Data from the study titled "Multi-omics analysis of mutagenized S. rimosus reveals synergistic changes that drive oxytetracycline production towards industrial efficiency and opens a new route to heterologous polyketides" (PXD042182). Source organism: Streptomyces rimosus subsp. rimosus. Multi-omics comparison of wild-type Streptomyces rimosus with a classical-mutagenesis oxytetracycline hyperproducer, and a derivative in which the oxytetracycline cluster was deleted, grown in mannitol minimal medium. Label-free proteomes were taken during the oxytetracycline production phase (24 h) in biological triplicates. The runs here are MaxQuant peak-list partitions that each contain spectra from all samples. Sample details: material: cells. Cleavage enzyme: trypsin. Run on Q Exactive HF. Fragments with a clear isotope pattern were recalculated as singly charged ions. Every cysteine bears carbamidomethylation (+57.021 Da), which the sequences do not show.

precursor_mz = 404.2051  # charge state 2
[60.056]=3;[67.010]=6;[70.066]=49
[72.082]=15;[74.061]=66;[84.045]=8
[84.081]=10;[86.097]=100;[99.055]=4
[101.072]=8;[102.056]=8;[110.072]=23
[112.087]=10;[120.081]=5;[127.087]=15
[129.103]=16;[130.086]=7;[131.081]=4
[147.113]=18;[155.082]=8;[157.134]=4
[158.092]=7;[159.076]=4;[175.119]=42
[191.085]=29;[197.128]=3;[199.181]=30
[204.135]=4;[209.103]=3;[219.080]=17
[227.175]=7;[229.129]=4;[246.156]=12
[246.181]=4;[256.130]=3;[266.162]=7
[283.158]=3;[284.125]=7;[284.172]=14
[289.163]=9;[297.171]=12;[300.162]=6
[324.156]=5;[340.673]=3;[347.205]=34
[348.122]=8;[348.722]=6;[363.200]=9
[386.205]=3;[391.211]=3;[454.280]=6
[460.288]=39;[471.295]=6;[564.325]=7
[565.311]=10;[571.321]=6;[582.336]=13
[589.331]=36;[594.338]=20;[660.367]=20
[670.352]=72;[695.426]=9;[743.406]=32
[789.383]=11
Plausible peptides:
- M[+15.9949]AELTAR (confidence 0.99)
Modified residues: oxidation on M1; Molecular formula: C32H58N10O12S; Monoisotopic mass: 806.3956 Da; Precursor mass error: +0.0 ppm; Share of listed intensity explained: 48%; Backbone bonds with an ion: 6 of 6; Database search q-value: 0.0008; Protein: ATP-dependent Clp protease proteolytic subunit (clpP1, A0ABY3Z778); Observed mass: 806.396 Da; Order not fixed by the main ion series: none
Assignments: 175.119 [y1+ +R] | 246.156 [y2+ +A] | 347.205 [y3+ +T] | 460.288 [y4+ +L] | 589.331 [y5+ +E] | 660.367 [y6+ +A] | 219.080 [b2+ +M[+15.9949]A] | 348.122 [b3+ +E] | 158.092 [y1-NH3+] | 229.129 [y2-NH3+] | 571.321 [y5-H2O+] | 155.082 [b2-CH4SO+] | 284.125 [b3-CH4SO+] | 191.085 [a2+] | 74.061 [imm T] | 84.045 [imm E-H2O] | 86.097 [imm L/I] | 102.056 [imm E] | 112.087 [imm R-NH3]